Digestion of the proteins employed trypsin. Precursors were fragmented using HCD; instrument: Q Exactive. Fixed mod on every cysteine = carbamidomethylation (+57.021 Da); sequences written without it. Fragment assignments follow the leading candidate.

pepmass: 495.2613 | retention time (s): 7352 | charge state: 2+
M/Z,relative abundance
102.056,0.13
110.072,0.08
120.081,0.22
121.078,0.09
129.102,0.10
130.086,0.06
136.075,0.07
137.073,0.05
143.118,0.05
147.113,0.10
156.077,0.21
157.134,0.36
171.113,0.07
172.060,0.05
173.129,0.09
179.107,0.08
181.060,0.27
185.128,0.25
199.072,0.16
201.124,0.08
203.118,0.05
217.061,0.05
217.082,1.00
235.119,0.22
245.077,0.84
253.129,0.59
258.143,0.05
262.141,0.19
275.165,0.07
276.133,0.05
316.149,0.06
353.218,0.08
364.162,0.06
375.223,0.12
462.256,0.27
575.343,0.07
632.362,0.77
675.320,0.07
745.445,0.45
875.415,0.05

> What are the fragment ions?
147.113 y1, 262.141 y2, 375.223 y3, 462.256 y4, 575.343 y5, 632.362 y6, 745.445 y7, 245.077 b2, 129.102 y1-H2O, 130.086 y1-NH3, 217.082 a2, 143.118 internal LG-CO, 171.113 internal LG, 173.129 internal LS-CO, 201.124 internal LS, 258.143 internal GLS, 316.149 internal SLD, 102.056 immonium E

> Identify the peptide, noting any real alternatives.
DELGLSLDK 0.99

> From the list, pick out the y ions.
y1, y2, y3, y4, y5, y6 and y7.

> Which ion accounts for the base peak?
The m/z 217.082 peak is a2, meaning the first 2 residues (DE), charge 1+, minus CO.

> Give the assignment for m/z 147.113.
The ion observed at m/z 147.113 is y1. It represents the last residue (K), charge 1+.